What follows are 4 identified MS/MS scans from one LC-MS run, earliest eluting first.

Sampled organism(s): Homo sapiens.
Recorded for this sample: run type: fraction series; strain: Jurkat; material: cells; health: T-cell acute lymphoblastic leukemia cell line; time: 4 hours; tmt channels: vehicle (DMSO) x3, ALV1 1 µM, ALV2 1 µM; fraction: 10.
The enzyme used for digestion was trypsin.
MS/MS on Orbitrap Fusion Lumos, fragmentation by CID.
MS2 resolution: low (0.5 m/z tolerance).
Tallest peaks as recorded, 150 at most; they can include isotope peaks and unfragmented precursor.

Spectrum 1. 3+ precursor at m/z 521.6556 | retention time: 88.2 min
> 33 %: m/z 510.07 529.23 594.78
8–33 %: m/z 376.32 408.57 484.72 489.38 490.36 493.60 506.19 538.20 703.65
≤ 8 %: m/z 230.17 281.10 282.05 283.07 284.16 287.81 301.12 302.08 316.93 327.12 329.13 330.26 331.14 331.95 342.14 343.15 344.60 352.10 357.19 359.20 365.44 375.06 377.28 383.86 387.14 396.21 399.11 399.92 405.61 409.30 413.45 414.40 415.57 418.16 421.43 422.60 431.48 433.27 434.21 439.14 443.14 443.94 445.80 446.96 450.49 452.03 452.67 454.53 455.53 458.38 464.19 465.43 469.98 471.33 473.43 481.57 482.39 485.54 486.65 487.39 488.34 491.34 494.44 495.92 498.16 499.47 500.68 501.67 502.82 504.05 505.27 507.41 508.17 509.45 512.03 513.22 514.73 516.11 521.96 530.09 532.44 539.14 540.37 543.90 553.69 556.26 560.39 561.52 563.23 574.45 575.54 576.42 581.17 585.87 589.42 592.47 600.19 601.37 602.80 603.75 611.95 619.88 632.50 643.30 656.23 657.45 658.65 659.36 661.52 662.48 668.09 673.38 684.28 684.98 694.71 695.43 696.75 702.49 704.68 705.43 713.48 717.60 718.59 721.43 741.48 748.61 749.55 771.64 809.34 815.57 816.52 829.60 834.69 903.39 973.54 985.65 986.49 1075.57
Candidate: [TMT6plex]-TGVSQLSTALK[TMT6plex]
ID confidence: 0.90
Ion assignments: 375.06 y5(2+), 376.32 y1, 377.28 y1 iso1, 408.57 b6(2+), 452.03 b7(2+), 471.33 y2-H2O, 489.38 y2, 493.60 b8-H2O(2+), 538.20 b9(2+), 560.39 y3, 561.52 y3 iso1, 574.45 b4, 575.54 b4 iso1, 594.78 b10(2+), 702.49 b5

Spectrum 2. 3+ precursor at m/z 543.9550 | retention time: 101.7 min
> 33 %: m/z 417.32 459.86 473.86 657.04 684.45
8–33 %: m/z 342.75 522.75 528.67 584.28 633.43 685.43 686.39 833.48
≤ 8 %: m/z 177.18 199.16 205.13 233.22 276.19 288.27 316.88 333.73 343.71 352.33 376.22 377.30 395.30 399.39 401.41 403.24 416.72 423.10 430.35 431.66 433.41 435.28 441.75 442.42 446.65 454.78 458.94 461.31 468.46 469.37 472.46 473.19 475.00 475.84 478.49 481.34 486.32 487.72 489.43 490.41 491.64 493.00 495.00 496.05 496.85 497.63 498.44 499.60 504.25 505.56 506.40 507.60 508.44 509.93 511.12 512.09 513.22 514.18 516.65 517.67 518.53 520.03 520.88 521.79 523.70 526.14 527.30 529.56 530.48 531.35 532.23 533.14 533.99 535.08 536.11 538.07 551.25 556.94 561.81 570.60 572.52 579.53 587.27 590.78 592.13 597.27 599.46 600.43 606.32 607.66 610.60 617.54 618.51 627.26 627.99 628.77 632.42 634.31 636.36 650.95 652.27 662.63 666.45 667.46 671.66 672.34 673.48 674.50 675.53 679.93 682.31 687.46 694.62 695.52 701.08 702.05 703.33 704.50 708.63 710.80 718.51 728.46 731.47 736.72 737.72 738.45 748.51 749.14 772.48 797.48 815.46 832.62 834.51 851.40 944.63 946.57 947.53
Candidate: [TMT6plex]-DPPM[Oxidation]FIPTPVDR
ID confidence: 0.90
Ion assignments: 342.75 y6(2+), 417.32 b5(2+), 473.86 b6(2+), 486.32 y4, 522.75 b7(2+), 666.45 y6-H2O, 667.46 y6-H2O iso1, 684.45 y6, 685.43 y6 iso1, 833.48 b5, 834.51 b5 iso1, 946.57 b6, 947.53 b6 iso1

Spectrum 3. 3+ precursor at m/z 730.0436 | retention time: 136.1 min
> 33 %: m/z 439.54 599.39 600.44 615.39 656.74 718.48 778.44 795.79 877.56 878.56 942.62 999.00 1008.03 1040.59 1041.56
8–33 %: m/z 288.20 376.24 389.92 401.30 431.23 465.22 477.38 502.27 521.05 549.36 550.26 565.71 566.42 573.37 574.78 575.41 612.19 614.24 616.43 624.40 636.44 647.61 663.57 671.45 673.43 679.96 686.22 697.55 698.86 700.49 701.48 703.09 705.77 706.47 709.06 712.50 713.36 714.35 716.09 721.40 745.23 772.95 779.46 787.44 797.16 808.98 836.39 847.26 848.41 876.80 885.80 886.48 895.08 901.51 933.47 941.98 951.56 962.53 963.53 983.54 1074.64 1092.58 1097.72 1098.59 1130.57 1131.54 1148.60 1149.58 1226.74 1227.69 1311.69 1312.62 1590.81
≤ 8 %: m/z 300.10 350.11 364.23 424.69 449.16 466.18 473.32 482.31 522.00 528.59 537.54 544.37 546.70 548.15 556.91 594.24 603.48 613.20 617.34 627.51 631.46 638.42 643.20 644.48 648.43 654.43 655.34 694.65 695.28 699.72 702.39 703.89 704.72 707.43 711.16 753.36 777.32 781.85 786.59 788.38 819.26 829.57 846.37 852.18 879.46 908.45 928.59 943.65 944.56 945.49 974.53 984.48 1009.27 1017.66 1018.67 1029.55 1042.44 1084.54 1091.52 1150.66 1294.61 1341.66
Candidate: [TMT6plex]-GNTLYVYGEDM[Oxidation]TPTLLR
ID confidence: 0.99
Ion assignments: 288.20 y2, 401.30 y3 or b2, 502.27 b3 or y4, 549.36 b8(2+), 574.78 y10(2+), 599.39 y5, 600.44 y5 iso1, 615.39 b4, 616.43 b4 iso1, 656.74 y11(2+), 671.45 b10(2+), 700.49 y6, 701.48 y6 iso1, 705.77 y12(2+), 778.44 b5, 779.46 b5 iso1, 787.44 y13(2+), 795.79 b12(2+), 829.57 y7-H2O, 877.56 b6, 941.98 b15-H2O(2+), 945.49 y8-NH3, 962.53 y8, 963.53 y8 iso1, 1040.59 b7, 1091.52 y9, 1097.72 b8, 1131.54 y10-NH3, 1148.60 y10, 1226.74 b9, 1294.61 y11-NH3, 1311.69 y11, 1341.66 b10

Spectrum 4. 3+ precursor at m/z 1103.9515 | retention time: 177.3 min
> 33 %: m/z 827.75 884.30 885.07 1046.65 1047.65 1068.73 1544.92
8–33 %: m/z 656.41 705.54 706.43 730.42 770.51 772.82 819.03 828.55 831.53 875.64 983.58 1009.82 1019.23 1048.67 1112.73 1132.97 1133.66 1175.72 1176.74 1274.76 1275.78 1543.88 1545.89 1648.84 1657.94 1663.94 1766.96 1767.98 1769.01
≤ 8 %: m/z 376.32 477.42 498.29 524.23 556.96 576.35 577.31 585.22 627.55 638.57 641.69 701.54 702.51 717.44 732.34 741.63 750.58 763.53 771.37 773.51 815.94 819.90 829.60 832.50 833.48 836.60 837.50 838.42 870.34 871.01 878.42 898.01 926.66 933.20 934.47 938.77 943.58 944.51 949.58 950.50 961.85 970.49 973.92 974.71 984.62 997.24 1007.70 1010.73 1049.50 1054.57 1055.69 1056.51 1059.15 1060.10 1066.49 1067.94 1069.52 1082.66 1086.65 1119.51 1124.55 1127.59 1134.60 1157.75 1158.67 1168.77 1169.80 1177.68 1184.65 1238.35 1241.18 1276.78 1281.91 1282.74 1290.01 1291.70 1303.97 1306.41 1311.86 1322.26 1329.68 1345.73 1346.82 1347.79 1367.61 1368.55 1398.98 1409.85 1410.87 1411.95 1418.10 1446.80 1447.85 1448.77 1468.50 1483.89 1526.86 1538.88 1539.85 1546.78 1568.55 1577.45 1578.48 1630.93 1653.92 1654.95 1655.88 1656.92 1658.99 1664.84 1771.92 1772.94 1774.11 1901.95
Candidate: [TMT6plex]-NK[TMT6plex]PQQNLQEDLPTAVEPLMEVTK[TMT6plex]
ID confidence: 0.99
Ion assignments: 376.32 y1, 477.42 y2, 576.35 y3, 701.54 b2, 702.51 b2 iso1, 705.54 y4 or b8(2+), 772.82 y12(2+), 827.75 b10(2+), 836.60 y5, 837.50 y5 iso1, 884.30 b11(2+), 926.66 b4, 1009.82 b14-H2O(2+), 1046.65 y7, 1132.97 b16(2+), 1157.75 y8-H2O, 1158.67 y8-NH3, 1175.72 y8, 1274.76 y9, 1281.91 b7, 1345.73 y10, 1346.82 y10 iso1, 1409.85 b8, 1410.87 b8 iso1, 1446.80 y11, 1543.88 y12, 1653.92 b10, 1656.92 y13, 1766.96 b11